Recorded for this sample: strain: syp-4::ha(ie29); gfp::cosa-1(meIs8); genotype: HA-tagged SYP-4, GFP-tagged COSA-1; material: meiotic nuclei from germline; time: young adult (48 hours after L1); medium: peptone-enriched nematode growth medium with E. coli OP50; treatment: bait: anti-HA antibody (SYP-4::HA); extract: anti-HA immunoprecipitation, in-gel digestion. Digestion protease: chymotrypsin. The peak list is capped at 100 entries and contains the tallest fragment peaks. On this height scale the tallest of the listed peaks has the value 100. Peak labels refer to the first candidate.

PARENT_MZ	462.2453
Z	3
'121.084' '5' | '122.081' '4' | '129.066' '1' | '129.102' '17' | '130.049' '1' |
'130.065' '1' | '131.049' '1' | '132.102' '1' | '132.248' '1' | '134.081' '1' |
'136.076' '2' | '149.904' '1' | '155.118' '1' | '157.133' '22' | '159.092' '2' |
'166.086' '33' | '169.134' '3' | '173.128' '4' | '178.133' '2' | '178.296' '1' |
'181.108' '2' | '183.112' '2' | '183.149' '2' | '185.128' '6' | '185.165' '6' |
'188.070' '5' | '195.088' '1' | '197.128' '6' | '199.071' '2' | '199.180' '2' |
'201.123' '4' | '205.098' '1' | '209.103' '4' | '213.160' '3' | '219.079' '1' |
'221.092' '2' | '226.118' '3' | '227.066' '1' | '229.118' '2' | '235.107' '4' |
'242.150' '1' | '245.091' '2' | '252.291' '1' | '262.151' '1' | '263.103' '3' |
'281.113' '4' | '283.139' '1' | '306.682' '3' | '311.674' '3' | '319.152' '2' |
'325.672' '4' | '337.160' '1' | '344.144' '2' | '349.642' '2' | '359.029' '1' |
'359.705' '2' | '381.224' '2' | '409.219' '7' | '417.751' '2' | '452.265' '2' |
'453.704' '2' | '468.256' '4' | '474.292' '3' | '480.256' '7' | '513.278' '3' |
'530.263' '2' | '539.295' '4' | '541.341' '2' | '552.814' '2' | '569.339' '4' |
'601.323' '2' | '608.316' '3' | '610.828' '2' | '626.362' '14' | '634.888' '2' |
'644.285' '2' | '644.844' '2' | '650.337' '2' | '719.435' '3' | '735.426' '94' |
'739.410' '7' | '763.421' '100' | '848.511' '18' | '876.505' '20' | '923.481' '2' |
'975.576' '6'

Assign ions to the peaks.
166.09 y1, 281.11 y2, 569.34 b5, 626.36 b6, 763.42 b7, 876.51 b8, 975.58 b9, 552.81 b10++, 263.10 y2-H2O, 601.32 b11-H2O++, 199.18 a2, 735.43 a7, 848.51 a8, 344.14 internal-VED

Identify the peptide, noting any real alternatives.
LLRGEGHLVEDF
Probability correct: 99%

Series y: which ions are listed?
y1 and y2.